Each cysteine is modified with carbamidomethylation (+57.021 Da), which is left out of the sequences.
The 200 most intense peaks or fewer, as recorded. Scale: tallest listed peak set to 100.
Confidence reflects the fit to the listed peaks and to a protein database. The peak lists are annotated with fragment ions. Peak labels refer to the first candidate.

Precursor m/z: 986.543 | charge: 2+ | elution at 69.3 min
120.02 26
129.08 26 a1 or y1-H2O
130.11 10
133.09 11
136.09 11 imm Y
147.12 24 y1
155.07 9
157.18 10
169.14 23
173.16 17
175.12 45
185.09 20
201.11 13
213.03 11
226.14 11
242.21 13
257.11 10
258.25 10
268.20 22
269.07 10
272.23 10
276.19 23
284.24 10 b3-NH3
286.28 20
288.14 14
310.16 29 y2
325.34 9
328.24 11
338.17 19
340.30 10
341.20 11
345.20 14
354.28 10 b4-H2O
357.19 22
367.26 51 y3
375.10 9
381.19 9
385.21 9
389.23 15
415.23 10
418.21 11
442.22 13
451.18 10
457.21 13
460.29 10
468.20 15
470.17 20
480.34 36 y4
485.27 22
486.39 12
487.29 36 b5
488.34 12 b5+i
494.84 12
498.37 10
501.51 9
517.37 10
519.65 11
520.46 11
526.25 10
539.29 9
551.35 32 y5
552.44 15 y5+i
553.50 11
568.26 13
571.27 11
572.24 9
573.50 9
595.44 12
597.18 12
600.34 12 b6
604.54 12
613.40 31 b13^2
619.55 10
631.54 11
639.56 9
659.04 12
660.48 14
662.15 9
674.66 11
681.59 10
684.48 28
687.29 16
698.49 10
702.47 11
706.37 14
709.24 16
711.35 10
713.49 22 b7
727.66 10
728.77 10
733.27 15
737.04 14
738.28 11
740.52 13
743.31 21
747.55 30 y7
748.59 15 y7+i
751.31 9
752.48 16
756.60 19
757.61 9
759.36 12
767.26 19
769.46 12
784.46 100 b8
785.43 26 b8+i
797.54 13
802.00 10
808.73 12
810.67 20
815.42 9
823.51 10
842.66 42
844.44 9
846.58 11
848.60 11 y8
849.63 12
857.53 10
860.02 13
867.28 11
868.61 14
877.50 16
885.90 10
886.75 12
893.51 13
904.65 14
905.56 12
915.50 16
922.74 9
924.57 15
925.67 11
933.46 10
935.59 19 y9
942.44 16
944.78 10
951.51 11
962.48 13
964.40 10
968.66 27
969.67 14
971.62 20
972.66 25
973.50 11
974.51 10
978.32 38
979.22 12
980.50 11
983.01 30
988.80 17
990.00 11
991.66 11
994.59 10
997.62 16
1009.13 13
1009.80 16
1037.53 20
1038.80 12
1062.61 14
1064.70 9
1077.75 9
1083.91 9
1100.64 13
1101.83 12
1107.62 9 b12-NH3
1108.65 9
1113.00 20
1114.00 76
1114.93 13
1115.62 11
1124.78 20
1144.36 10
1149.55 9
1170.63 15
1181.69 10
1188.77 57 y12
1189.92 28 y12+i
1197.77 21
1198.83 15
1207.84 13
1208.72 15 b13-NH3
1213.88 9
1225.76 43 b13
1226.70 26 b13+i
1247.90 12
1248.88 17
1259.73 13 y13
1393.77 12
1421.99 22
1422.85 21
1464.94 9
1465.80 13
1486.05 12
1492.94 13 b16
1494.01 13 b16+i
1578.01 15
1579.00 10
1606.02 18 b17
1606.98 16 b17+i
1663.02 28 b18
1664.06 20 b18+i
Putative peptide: RGSADLLAPGVSTPVALGYK
Confidence in the match: very high
Modifications: none | Calculated mass: 1971.0789 Da | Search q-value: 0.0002 | Source protein: Uncharacterized protein (TGME49_308860, A0A125YYN9) | Organism: Toxoplasma gondii | Neutral mass: 1971.071 Da | Residues whose order the peaks leave open: R1-D5, P9-V11, P14-V15

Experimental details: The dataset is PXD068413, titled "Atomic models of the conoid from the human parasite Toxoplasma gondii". Sample species: Toxoplasma gondii. The proteins were cleaved with trypsin. The experiment used Orbitrap Eclipse as its mass spectrometer. The fragment scans are low resolution (about ±0.5 m/z).